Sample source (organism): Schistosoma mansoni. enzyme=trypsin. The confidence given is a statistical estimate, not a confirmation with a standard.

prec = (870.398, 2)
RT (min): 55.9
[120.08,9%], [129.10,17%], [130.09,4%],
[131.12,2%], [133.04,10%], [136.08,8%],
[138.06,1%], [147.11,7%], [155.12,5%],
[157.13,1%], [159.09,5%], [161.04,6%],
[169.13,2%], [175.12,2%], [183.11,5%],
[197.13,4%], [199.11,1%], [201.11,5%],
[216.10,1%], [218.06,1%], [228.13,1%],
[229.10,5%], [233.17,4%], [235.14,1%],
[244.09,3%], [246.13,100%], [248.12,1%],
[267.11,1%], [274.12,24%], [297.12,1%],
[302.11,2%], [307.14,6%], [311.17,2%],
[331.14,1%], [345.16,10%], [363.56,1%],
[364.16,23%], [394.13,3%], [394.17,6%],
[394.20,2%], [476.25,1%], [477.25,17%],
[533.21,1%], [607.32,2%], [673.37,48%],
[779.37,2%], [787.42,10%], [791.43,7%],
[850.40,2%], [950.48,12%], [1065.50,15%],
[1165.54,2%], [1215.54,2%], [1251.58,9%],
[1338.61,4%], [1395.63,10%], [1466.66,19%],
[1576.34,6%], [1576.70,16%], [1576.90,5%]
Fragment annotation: 129.10 is y1-H2O, 130.09 is y1-NH3, 133.04 is a1, 136.08 is imm(Y), 147.11 is y1, 159.09 is imm(W), 169.13 is int(PV-CO), 197.13 is int(PV), 216.10 is int(AGS), 218.06 is int(GC(cam)), 246.13 is a2, 274.12 is b2, 302.11 is int(WD), 307.14 is y2, 311.17 is int(NPV), 331.14 is int(IGC(cam)), 345.16 is b3, 364.16 is y3, 477.25 is y4, 673.37 is y6, 787.42 is y7, 950.48 is y8, 1065.50 is y9, 1251.58 is y10, 1338.61 is y11, 1395.63 is y12, 1466.66 is y13
Top hit: C(cam)IAGSWDYNPVIGC(cam)K
Confidence: confident, 99%
PTMs: carbamidomethylation on C1 and carbamidomethylation on C14 | Calculated monoisotopic mass: 1738.7807 Da | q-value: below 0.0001 | Precursor neutral mass: 1738.781 Da | Order not shown by the fragments: C1-I2, P10-V11